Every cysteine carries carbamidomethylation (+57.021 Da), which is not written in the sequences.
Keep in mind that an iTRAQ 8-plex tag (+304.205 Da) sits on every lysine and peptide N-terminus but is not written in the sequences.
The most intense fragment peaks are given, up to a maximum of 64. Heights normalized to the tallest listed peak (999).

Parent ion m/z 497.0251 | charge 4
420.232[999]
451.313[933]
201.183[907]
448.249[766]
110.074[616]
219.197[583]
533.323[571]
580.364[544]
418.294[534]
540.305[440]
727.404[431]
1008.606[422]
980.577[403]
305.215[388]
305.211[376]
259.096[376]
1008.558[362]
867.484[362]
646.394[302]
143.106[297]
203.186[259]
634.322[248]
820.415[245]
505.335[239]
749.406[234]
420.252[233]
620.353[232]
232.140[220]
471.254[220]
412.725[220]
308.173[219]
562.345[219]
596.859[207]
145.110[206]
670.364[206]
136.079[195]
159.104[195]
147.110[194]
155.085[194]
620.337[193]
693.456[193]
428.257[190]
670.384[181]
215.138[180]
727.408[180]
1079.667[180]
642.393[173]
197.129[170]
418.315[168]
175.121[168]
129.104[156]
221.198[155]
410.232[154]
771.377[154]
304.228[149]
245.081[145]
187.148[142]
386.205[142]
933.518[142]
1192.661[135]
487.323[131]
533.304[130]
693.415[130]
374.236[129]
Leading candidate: LSDEAIEETLEK
Conf.: 0.99
Modified residues: only the fixed ones
Bonds covered: 8 of 11
Observed mass: 1984.071 Da
What each peak is: y1 +K at 451.313, y2 +E at 580.364, y3 +L at 693.456, b1 +L at 418.294, b2 +S at 505.335, b3 +D at 620.353, b4 +E at 749.406, b6 +AI at 933.518, y2-H2O at 562.345, b2-H2O at 487.323, intact tag at 305.215

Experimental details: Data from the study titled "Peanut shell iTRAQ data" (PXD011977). The sample material stems from Arachis hypogaea. Experimental condition: run type: fraction series; material: shell; extract: high-pH reversed-phase peptide fraction; itraq channels: mixed treatment conditions. Enzyme used for proteolysis: trypsin. Measured on TripleTOF 5600.